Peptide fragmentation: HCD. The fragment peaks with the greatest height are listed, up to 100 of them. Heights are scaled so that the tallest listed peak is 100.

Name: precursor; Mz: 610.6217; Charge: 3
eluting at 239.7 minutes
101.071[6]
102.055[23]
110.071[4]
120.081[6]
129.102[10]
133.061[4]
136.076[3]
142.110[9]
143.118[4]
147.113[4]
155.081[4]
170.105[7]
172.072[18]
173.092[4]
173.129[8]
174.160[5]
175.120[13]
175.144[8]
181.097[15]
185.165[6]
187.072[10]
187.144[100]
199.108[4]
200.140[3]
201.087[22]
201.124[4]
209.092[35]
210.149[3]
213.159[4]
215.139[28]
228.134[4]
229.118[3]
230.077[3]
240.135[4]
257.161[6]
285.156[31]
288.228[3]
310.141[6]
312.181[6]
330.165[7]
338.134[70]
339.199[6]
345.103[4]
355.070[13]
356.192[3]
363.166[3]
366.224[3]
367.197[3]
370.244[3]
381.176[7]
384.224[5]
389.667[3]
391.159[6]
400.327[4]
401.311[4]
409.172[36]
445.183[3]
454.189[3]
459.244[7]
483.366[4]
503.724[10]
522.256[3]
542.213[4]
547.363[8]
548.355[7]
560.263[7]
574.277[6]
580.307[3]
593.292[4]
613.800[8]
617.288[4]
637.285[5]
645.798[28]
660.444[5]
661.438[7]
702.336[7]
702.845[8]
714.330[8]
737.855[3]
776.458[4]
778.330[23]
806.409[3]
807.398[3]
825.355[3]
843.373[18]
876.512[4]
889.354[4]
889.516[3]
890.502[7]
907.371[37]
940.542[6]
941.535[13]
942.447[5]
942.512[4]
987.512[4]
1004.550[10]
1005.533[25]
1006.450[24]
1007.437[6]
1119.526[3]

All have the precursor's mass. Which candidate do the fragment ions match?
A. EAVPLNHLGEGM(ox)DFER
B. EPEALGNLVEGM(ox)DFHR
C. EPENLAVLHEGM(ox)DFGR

Answer: B
b and y ions that find a matching peak: 2 for A, 16 for B and 2 for C.

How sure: 0.99
Annotation: a_1 = 102.055 | imm H = 110.071 | imm F = 120.081 | y_1 = 175.120 | a_2 = 199.108 | b_2-H2O = 209.092 | internal-LGN = 285.156 | y_2 = 312.181 | b_3-H2O = 338.134 | internal-ALGN = 356.192 | internal-GNLV = 384.224 | y_6²⁺ = 389.667 | b_4-H2O = 409.172 | y_7-H2O²⁺ = 445.183 | y_7²⁺ = 454.189 | y_3 = 459.244 | y_8²⁺ = 503.724 | b_5-H2O = 522.256 | y_9²⁺ = 560.263 | y_4 = 574.277 | y_11-CH4SO²⁺ = 613.800 | y_10²⁺ = 617.288 | y_11-NH3²⁺ = 637.285 | y_11²⁺ = 645.798 | y_12²⁺ = 702.336 | y_12²⁺ iso1 = 702.845 | y_6-CH4SO = 714.330 | y_13²⁺ = 737.855 | y_6 = 778.330 | b_8-H2O = 806.409 | b_8-NH3 = 807.398 | y_7-CH4SO = 843.373 | y_7-H2O = 889.354 | y_7 = 907.371 | y_8-CH4SO = 942.447 | y_8 = 1006.450 | y_9 = 1119.526